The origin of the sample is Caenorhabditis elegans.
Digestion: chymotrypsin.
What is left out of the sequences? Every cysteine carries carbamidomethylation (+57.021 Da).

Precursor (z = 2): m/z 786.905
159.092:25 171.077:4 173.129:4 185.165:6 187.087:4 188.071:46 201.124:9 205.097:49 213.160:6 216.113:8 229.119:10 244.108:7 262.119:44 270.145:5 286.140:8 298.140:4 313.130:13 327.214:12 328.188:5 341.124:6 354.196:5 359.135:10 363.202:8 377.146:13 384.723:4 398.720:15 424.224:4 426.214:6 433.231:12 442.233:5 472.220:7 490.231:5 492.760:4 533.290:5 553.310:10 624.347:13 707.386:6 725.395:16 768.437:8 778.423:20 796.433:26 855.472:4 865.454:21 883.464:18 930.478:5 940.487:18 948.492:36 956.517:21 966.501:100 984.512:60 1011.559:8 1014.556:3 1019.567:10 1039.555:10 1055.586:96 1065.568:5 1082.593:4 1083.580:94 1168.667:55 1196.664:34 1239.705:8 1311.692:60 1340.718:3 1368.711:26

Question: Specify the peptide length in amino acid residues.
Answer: The peptide has 15 residues.

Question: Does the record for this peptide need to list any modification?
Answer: Modifications to report: none.

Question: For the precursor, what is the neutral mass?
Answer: Multiplying (m/z − 1.00728) by 2 gives a neutral mass of 1571.795 Da.

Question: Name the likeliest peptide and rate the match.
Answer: LGRPEATASTVIDGW (confident, 99%)

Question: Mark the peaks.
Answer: {"966.501": "b10-H2O", "1055.586": "a11", "1083.580": "b11", "984.512": "b10", "1311.692": "b13", "1168.667": "a12", "205.097": "y1", "262.119": "y2", "1196.664": "b12", "796.433": "b8", "1368.711": "b14", "159.092": "imm(W)", "865.454": "b9-H2O", "956.517": "a10", "778.423": "b8-H2O", "883.464": "b9", "725.395": "b7", "398.720": "b8^2", "377.146": "y3", "624.347": "b6", "327.214": "b3", "433.231": "b9-H2O^2", "359.135": "y3-H2O", "553.310": "b5", "229.119": "ID internal", "201.124": "TV internal", "286.140": "IDG internal", "363.202": "b7^2", "768.437": "a8", "472.220": "y4-H2O", "244.108": "y2-H2O", "213.160": "VI internal", "707.386": "b7-H2O", "185.165": "VI-CO internal", "354.196": "b7-H2O^2", "533.290": "b11-H2O^2", "442.233": "b9^2", "1065.568": "b11-H2O", "490.231": "y4", "328.188": "VID internal", "298.140": "PEA internal", "173.129": "TV-CO internal", "492.760": "b10^2", "187.087": "y1-H2O", "855.472": "a9", "1340.718": "a14"}

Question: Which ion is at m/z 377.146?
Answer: Peak at m/z 377.146, assigned y3: the last 3 residues (DGW), charge 1+.